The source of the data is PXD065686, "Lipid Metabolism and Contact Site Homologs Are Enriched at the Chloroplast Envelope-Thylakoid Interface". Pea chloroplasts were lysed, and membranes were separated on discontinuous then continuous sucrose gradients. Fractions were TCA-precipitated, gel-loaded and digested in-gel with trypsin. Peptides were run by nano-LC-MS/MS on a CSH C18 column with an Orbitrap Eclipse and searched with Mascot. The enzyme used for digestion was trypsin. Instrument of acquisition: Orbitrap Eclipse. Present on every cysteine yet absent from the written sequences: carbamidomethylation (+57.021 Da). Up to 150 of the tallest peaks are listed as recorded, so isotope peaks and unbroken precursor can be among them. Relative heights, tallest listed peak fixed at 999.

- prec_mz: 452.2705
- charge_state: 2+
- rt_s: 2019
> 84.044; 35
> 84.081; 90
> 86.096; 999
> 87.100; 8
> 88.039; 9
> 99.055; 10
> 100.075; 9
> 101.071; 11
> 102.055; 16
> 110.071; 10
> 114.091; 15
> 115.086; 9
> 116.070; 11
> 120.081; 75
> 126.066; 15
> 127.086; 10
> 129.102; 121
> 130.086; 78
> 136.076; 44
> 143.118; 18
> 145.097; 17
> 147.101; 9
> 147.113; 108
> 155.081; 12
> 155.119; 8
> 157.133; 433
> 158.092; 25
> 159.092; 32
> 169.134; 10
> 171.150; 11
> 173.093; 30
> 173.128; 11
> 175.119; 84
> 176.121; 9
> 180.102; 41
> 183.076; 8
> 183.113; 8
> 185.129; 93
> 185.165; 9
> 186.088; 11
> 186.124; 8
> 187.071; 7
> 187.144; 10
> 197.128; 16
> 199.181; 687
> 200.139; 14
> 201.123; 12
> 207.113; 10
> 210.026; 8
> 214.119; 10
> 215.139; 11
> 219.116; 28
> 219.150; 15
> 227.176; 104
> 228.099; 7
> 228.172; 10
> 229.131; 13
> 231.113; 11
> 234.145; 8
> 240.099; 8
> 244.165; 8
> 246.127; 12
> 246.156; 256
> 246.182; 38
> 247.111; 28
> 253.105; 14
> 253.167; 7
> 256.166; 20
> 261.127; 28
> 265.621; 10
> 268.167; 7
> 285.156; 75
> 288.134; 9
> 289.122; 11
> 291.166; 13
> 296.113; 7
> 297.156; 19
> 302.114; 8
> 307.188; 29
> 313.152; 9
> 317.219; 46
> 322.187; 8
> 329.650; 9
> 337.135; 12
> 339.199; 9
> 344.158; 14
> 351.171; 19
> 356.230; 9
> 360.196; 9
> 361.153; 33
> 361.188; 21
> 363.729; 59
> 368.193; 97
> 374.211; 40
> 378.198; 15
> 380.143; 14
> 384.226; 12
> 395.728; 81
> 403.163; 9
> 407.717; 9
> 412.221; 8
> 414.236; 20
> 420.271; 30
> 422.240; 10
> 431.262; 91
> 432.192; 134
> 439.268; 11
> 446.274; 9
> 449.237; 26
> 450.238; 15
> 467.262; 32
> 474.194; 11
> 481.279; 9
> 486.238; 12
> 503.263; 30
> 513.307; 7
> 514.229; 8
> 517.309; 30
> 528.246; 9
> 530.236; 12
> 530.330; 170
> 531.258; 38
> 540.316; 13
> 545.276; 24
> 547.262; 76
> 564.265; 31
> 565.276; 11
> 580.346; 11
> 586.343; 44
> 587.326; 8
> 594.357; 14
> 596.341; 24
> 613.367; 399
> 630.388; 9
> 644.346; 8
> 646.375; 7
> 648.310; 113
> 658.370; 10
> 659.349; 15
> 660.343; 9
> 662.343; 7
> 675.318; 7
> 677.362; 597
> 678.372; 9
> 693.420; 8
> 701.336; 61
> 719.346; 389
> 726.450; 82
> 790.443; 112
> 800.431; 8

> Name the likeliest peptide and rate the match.
LIM(+15.99)VNAVK - 99%

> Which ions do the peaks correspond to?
[(84.081, "immonium K-NH3"), (86.096, "immonium L/I"), (87.100, "immonium L/I iso1"), (129.102, "y1-H2O"), (130.086, "y1-NH3"), (147.113, "y1"), (158.092, "int NA-CO"), (186.088, "int NA"), (186.124, "int VN-CO"), (199.181, "a2"), (214.119, "int VN"), (219.116, "int M(+15.99)V-CO"), (227.176, "b2"), (228.172, "y2-H2O"), (246.182, "y2"), (247.111, "int M(+15.99)V"), (261.127, "int IM(+15.99)"), (285.156, "int VNA"), (317.219, "y3"), (360.196, "int IM(+15.99)V"), (361.153, "int M(+15.99)VN"), (363.729, "y7-CH4SO²⁺"), (374.211, "b3"), (384.226, "int VNAV"), (395.728, "y7²⁺"), (414.236, "y4-NH3"), (420.271, "precursor-CH4SO²⁺"), (431.262, "y4"), (432.192, "int M(+15.99)VNA"), (513.307, "y5-NH3"), (530.330, "y5"), (587.326, "b5"), (594.357, "b6-CH4SO"), (613.367, "y6-CH4SO"), (660.343, "y6-NH3"), (677.362, "y6"), (678.372, "y6 iso1"), (726.450, "y7-CH4SO"), (790.443, "y7")]
Apparently also in the isolation window: AIATWDAR, charge 2, m/z 452.24; its peaks: y1 175.119, b2 185.129, y2 246.156, b3 256.166, y4 547.262, y5 648.310, y6 719.346